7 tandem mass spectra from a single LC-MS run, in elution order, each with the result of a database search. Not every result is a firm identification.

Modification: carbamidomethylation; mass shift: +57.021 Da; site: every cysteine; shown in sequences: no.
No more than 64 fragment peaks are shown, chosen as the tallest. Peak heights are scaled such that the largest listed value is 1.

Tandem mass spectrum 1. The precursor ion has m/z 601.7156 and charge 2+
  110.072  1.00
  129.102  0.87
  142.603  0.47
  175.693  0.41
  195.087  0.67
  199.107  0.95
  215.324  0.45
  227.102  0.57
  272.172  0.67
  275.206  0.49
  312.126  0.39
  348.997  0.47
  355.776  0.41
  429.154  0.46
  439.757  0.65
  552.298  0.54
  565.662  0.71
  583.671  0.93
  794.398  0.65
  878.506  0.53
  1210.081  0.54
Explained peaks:
mz,ion
272.172,y2+ +PR
195.087,b2+ +HG
110.072,immonium H
Peptide: HGS[Phospho]SDISS[Phospho]PR
Confidence: 25%
Other possibilities: HGSS[Phospho]DISS[Phospho]PR, probability 20%; HGSSDIS[Phospho]S[Phospho]PR, probability 5%; HGS[Phospho]S[Phospho]DISSPR, probability 5%; anything else, probability 45%

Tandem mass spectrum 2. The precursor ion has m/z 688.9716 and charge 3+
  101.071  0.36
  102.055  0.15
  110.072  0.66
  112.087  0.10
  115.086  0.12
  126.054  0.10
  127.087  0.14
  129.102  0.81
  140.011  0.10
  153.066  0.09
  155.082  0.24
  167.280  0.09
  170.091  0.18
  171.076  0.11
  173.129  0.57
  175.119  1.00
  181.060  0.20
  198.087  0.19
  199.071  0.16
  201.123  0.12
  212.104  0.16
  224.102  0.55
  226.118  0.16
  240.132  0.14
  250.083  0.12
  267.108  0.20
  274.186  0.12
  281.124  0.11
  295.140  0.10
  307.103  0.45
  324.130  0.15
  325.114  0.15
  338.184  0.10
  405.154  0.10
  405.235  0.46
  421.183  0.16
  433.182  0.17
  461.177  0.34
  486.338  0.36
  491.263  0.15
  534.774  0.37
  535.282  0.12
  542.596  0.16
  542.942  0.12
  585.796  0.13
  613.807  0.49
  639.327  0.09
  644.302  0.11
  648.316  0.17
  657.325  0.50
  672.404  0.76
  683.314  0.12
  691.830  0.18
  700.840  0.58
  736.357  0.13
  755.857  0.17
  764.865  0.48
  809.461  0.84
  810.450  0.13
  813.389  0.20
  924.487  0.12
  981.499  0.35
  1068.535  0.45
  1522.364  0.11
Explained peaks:
mz,ion
175.119,y1+ +R
274.186,y2+ +V
486.338,y4+ +LV
672.404,y6+ +GE
809.461,y7+ +H
405.235,y7++
924.487,y8+ +D
981.499,y9+ +G
491.263,y9++
1068.535,y10+ +S
534.774,y10++
613.807,y12++ +GT
657.325,y13++ +S
700.840,y14++ +S
736.357,y15++ +A
764.865,y16++ +G
813.389,y17++ +P
648.316,y13-H2O++
691.830,y14-H2O++
755.857,y16-H2O++
198.087,b2-H2O+
199.071,b2-NH3+
101.071,a1+
127.087,internal GP-CO
155.082,internal GP
212.104,internal GPG
226.118,internal PGA
324.130,internal HGE
102.055,immonium E
110.072,immonium H
112.087,immonium R-NH3
Peptide: QSS[Phospho]GPGASSGTSGDHGELVVR
Confidence: 75%
Other possibilities: QS[Phospho]SGPGASSGTSGDHGELVVR, probability 20%
Protein's organism: Homo sapiens

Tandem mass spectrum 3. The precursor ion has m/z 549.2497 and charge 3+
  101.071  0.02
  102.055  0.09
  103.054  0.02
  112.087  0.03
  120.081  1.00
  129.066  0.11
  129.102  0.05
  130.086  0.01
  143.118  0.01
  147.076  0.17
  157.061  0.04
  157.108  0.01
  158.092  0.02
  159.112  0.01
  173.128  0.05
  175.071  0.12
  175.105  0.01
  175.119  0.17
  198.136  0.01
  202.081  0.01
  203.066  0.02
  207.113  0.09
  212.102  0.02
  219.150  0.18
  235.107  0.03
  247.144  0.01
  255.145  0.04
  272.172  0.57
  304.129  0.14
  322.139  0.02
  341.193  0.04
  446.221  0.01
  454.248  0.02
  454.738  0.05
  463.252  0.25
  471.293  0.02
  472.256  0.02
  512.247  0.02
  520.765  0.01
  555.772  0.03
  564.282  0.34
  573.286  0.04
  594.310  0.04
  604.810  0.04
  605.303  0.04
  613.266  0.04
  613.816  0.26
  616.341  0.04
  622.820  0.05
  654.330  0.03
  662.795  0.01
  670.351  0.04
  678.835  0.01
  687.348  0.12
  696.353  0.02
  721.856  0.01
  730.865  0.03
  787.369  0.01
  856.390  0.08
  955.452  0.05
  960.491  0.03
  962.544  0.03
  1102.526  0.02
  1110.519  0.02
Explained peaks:
mz,ion
175.119,y1+ +R
272.172,y2+ +P
512.247,y8++
613.266,y10++ +SD
662.795,y11++ +V
175.071,b2+ +SS
322.139,b3+ +F
157.108,y1-H2O+
158.092,y1-NH3+
255.145,y2-NH3+
341.193,y3-H3PO4+
463.252,y8-H3PO4++
520.765,y9-H3PO4++
564.282,y10-H3PO4++
613.816,y11-H3PO4++
687.348,y12-H3PO4++
730.865,y13-H3PO4++
157.061,b2-H2O+
304.129,b3-H2O+
147.076,a2+
202.081,internal NS
203.066,internal SD
207.113,internal SF-CO
219.150,internal FV-CO
235.107,internal SF
247.144,internal FV
112.087,immonium R-NH3
120.081,immonium F
Peptide: SSFVSDNSLNRS[Phospho]PR
Confidence: 95%
Other possibilities: -
Protein's organism: Homo sapiens
Stretches of unproven order: S5-D6, N7-S12

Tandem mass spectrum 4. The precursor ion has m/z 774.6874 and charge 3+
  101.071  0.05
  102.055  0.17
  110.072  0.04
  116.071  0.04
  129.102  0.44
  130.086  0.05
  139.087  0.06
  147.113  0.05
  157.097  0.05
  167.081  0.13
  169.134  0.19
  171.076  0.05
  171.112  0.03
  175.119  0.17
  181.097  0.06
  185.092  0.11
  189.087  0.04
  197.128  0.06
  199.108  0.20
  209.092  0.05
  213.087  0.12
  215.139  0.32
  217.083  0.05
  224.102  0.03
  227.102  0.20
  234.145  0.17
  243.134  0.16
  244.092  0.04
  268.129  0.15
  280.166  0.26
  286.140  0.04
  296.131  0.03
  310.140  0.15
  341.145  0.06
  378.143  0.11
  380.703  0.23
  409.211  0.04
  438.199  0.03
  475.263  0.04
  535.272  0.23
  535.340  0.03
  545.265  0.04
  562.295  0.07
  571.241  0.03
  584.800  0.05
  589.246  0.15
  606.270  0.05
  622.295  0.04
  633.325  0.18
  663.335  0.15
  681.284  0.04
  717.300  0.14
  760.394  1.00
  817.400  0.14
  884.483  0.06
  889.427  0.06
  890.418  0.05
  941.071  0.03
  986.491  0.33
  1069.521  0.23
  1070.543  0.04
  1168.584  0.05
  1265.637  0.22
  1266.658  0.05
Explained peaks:
mz,ion
175.119,y1+ +R
475.263,y4+ +QAT
562.295,y5+ +S
760.394,y7+ +PT
380.703,y7++
986.491,y9+ +PE
243.134,b2+ +LE
545.265,y5-NH3+
1069.521,y10-H3PO4+
535.272,y10-H3PO4++
584.800,y11-H3PO4++
1265.637,y12-H3PO4+
633.325,y12-H3PO4++
409.211,b4-H2O+
215.139,a2+
157.097,internal PS-CO
167.081,internal PS-H2O
169.134,internal PV-CO
171.076,internal ST-H2O
171.112,internal PT-CO
181.097,internal PT-H2O
185.092,internal PS
189.087,internal ST
197.128,internal PV
199.108,internal PT
209.092,internal EP-H2O
217.083,internal TD
227.102,internal EP
244.092,internal DQ
268.129,internal PST-H2O
286.140,internal PST
341.145,internal DQP
378.143,internal PVT[Phospho]
589.246,internal PSTSTD
101.071,immonium Q
102.055,immonium E
Peptide: LEPSTSTDQPVT[Phospho]PEPTSQATR
Confidence: 99%
Other possibilities: -
Protein's organism: Homo sapiens
Stretches of unproven order: L1-E2, P3-T12, P13-E14, P15-T16, Q18-T20

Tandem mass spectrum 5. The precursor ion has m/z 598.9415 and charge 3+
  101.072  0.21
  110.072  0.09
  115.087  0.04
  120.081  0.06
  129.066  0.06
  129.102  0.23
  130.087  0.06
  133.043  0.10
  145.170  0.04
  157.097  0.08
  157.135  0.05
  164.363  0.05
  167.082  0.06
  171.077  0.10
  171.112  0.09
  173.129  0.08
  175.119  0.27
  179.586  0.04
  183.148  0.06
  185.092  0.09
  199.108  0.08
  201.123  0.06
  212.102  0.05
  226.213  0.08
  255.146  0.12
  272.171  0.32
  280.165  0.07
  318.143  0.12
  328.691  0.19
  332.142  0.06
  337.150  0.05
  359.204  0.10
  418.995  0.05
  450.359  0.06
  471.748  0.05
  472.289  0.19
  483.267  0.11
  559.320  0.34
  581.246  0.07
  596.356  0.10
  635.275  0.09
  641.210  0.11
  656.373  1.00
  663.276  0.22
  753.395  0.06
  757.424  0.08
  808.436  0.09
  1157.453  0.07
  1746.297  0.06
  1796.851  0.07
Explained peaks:
mz,ion
175.119,y1+ +R
272.171,y2+ +P
359.204,y3+ +S
472.289,y4+ +L
559.320,y5+ +S
280.165,y5++
656.373,y6+ +P
328.691,y6++
757.424,y7+ +T
199.108,b2+ +TP
663.276,b6+
255.146,y2-NH3+
171.112,a2+
157.097,internal PS-CO
167.082,internal PS-H2O
173.129,internal SL-CO
185.092,internal PS
201.123,internal SL
101.072,immonium Q
133.043,immonium C(cam)
Peptide: TPSS[Phospho]PLQSCTPSLSPR
Confidence: 70%
Other possibilities: TPS[Phospho]SPLQSCTPSLSPR, probability 20%; TPSSPLQS[Phospho]CTPSLSPR, probability 5%
Protein's organism: Homo sapiens

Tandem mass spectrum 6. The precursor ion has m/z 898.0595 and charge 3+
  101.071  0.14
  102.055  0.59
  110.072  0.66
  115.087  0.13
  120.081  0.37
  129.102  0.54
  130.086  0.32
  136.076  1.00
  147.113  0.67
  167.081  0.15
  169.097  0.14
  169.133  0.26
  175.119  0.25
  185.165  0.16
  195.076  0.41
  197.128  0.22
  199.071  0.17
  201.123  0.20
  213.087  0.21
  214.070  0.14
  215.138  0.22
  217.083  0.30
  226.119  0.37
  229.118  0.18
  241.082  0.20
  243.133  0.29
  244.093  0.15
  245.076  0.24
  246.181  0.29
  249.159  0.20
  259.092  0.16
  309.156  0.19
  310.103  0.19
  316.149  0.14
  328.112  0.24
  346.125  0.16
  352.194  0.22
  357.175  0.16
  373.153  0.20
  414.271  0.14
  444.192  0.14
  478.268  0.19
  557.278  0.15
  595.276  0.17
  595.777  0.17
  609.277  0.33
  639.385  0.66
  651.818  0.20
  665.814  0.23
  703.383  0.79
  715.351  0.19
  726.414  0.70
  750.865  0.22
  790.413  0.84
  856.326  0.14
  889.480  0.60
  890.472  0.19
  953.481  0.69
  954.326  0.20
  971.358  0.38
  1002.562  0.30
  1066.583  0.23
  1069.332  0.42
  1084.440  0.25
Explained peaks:
mz,ion
147.113,y1+ +K
478.268,y4+ +M[Oxidation]AL
703.383,y6+ +PQ
352.194,y6++
790.413,y7+ +S
953.481,y8+ +Y
243.133,b2+ +LE
357.175,b3+ +N
954.326,b8+
1069.332,b9+ +D
129.102,y1-H2O+
130.086,y1-NH3+
414.271,y4-CH4SO+
639.385,y6-CH4SO+
726.414,y7-CH4SO+
889.480,y8-CH4SO+
1002.562,y9-CH4SO+
856.326,b8-H3PO4+
971.358,b9-H3PO4+
1084.440,b10-H3PO4+
215.138,a2+
316.149,internal TDV
328.112,internal ETD-H2O
346.125,internal ETD
373.153,internal PQM[Oxidation]
444.192,internal PQM[Oxidation]A
557.278,internal PQM[Oxidation]AL
101.071,immonium Q
102.055,immonium E
136.076,immonium Y
Peptide: LENEGS[Phospho]DEDIETDVLYSPQM[Oxidation]ALK
Confidence: 85%
Other possibilities: anything else, probability 15%
Protein's organism: Homo sapiens
Stretches of unproven order: L1-E2, E4-E8, I10-L15, P18-Q19, M20-L22

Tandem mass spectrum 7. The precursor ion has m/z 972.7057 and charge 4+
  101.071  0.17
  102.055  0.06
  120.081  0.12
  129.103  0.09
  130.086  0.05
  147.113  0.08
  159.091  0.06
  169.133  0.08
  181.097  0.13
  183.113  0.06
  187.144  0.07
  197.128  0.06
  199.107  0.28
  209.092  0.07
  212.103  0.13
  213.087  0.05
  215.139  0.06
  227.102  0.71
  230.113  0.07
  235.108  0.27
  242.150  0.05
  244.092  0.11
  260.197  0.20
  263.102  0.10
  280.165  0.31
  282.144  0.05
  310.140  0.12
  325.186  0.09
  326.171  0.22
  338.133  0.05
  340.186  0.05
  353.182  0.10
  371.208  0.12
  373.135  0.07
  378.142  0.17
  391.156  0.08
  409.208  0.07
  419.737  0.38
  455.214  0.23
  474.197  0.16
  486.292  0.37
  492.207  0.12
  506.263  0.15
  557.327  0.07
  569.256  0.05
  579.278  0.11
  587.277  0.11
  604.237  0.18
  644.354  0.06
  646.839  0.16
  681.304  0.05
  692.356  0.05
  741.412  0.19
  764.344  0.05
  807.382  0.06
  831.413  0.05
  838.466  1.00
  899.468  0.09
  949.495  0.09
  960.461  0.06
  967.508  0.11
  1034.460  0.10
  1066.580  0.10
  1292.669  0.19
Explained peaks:
mz,ion
147.113,y1+ +K
260.197,y2+ +L
486.292,y4+ +PE
557.327,y5+ +A
644.354,y6+ +S
741.412,y7+ +P
371.208,y7++
838.466,y8+ +P
419.737,y8++
967.508,y9+ +E
1066.580,y10+ +V
1292.669,y12+ +PE
646.839,y12++
263.102,b2+ +DF
391.156,b3+ +Q
492.207,b4+ +T
1034.460,b8+
129.103,y1-H2O+
130.086,y1-NH3+
949.495,y9-H2O+
899.468,y17-H3PO4++
474.197,b4-H2O+
587.277,b5-H2O+
235.108,a2+
169.133,internal PV-CO
187.144,internal TL-CO
197.128,internal PV
199.107,internal EP-CO
209.092,internal EP-H2O
212.103,internal QT-H2O
215.139,internal TL
227.102,internal EP
230.113,internal QT
242.150,internal LQ
244.092,internal EN
282.144,internal PPS
326.171,internal EPV
340.186,internal PEL
353.182,internal PPSA
373.135,internal NEE
378.142,internal PVT[Phospho]
455.214,internal EEPV
579.278,internal PPSAPE
604.237,internal PVT[Phospho]PE
681.304,internal PEPEVE
101.071,immonium Q
102.055,immonium E
120.081,immonium F
159.091,immonium W
Peptide: DFQTLENWMLQTLNEEPVT[Phospho]PEPEVEPPSAPELK
Confidence: 80%
Other possibilities: DFQTLENWMLQT[Phospho]LNEEPVTPEPEVEPPSAPELK, probability 5%
Protein's organism: Homo sapiens

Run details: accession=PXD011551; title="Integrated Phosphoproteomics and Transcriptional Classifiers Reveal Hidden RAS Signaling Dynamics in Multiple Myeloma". Material from Homo sapiens was analysed. Experimental condition: health: multiple myeloma; strain: MM.1S; extract: phosphopeptide enrichment (Fe3+-IMAC). The enzyme used for digestion was trypsin. The fragmentation method was HCD, and the measurements were made on Q Exactive Plus.